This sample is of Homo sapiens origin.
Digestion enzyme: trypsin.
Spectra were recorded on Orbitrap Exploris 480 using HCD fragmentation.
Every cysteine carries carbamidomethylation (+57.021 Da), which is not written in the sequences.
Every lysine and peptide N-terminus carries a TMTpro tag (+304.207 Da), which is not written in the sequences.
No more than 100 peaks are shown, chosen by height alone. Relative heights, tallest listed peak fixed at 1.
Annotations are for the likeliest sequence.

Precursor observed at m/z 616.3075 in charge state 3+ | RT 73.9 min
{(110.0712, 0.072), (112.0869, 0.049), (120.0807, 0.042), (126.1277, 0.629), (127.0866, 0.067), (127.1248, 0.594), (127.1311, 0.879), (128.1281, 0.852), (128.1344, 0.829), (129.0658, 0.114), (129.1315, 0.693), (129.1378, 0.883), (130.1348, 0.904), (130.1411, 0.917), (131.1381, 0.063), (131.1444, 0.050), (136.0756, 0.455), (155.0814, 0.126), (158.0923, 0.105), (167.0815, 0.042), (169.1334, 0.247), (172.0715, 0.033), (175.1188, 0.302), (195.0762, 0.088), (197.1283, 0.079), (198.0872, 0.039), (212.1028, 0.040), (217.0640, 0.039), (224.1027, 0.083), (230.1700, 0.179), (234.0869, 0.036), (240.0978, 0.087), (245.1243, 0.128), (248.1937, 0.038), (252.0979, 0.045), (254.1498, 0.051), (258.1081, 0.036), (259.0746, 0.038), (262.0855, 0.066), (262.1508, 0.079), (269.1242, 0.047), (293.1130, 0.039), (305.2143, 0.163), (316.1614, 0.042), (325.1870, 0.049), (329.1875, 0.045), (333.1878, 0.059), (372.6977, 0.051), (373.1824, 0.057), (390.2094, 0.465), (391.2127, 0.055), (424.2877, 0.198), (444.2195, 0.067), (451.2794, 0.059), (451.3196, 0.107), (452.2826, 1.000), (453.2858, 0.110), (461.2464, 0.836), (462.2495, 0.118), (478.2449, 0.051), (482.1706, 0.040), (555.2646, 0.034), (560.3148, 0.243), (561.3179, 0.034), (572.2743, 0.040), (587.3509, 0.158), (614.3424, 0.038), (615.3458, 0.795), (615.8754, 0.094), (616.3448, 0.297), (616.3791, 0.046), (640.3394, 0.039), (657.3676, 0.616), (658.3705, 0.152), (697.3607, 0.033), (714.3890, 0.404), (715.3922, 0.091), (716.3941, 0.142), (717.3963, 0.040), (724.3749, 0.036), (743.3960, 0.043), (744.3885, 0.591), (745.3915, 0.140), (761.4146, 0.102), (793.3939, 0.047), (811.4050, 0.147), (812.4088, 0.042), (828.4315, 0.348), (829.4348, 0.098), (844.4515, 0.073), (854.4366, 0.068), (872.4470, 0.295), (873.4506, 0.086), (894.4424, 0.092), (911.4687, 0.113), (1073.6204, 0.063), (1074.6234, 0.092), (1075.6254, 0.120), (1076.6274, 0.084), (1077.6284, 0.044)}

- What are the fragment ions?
  112.09 R-NH3 immonium, 120.08 F immonium, 126.13 reporter, 127.09 internal GP-CO, 127.12 reporter, 127.13 reporter, 128.13 reporter, 128.13 reporter, 129.07 internal AG, 129.13 reporter, 129.14 reporter, 130.13 reporter, 130.14 reporter, 131.14 reporter, 131.14 reporter, 136.08 Y immonium, 155.08 internal GP, 158.09 y1-NH3+, 169.13 internal PV-CO, 172.07 internal NG, 175.12 y1+, 197.13 internal PV, 240.10 internal EQ-H2O, 245.12 y2-NH3+, 254.15 internal GPV, 258.11 internal EQ, 262.09 internal M[Oxidation]N, 262.15 y2+, 269.12 internal NGP, 293.11 internal YE, 305.21 tag ion, 316.16 y3-NH3+, 325.19 internal GPVA, 329.19 y7++, 333.19 y3+, 373.18 y4-NH3+, 390.21 y4+, 391.21 y4+ iso1, 424.29 a1+, 444.22 y5-NH3+, 452.28 b1+, 453.29 b1+ iso1, 461.25 y5+, 462.25 y5+ iso1, 560.31 y6+, 561.32 y6+ iso1, 587.35 a2+, 640.34 y7-NH3+, 657.37 y7+, 658.37 y7+ iso1, 697.36 y8-NH3+, 714.39 y8+, 715.39 y8+ iso1, 716.39 a3+, 717.40 a3+ iso1, 744.39 b3+, 745.39 b3+ iso1, 811.41 y9-NH3+, 812.41 y9-NH3+ iso1, 828.43 y9+, 829.43 y9+ iso1, 844.45 a4+, 854.44 b4-H2O+, 872.45 b4+, 873.45 b4+ iso1, 911.47 y10-CH4SO+

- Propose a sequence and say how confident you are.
  #1 FYEQM[Oxidation]NGPVAGASR (prob. 99%)

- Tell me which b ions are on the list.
  b1, b3 and b4.

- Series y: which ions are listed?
  y1, y2, y3, y4, y5, y6, y7, y8 and y9.

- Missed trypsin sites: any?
  No site was missed.